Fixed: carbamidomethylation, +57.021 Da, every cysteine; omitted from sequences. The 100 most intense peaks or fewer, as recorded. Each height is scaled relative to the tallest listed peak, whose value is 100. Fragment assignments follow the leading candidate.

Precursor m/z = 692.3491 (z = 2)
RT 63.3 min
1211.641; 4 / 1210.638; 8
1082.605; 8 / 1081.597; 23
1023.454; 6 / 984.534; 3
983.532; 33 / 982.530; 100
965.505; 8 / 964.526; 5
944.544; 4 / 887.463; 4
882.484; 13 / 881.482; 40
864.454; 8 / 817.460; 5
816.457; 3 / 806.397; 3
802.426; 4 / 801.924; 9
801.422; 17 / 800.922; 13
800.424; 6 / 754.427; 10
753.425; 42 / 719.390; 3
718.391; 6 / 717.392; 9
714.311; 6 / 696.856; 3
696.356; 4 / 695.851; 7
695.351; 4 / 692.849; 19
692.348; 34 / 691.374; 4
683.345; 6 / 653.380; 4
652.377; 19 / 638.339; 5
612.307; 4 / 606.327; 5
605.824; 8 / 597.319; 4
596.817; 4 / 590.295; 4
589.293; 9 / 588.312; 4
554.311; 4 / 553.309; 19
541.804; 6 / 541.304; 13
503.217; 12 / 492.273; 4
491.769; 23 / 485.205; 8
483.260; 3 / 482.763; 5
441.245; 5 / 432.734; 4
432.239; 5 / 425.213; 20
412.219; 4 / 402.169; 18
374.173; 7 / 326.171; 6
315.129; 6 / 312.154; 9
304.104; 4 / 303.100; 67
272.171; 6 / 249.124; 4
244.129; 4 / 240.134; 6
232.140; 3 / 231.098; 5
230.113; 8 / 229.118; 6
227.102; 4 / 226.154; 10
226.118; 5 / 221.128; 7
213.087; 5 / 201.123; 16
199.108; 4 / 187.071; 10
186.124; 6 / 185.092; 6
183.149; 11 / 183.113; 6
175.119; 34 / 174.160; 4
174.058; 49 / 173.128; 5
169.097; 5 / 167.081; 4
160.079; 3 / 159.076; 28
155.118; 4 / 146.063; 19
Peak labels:
175.119  y1+
425.213  y3+
553.309  y4+
652.377  y5+
753.425  y6+
881.482  y7+
441.245  y7++
982.530  y8+
491.769  y8++
1081.597  y9+
541.304  y9++
1210.638  y10+
605.824  y10++
174.058  b1+
303.100  b2+
402.169  b3+
503.217  b4+
864.454  y7-NH3+
432.239  y7-H2O++
432.734  y7-NH3++
964.526  y8-H2O+
965.505  y8-NH3+
482.763  y8-H2O++
596.817  y10-H2O++
485.205  b4-H2O+
714.311  b6-H2O+
146.063  a1+
374.173  a3+
683.345  p-H2O++
692.348  p++
173.128  VT-CO internal
183.113  VT-H2O internal
201.123  VT internal
229.118  EV internal
230.113  TQ internal
304.104  b2+ isotope
492.273  y8++ isotope
541.804  y9++ isotope
554.311  y4+ isotope
597.319  y10-H2O++ isotope
606.327  y10++ isotope
653.380  y5+ isotope
692.849  p++ isotope
754.427  y6+ isotope
882.484  y7+ isotope
983.532  y8+ isotope
984.534  y8+ 2nd isotope
1082.605  y9+ isotope
1211.641  y10+ isotope
Top candidate: (+42.01)-MEVTQTVKSYR 99%
Modifications: acetylation on the N-terminus

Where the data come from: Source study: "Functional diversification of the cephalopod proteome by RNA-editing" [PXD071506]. Species in the dataset: Homo sapiens and Doryteuthis pealeii. The digesting enzyme was trypsin. For these measurements the instrument was Orbitrap Exploris 480 and fragmentation was done by HCD.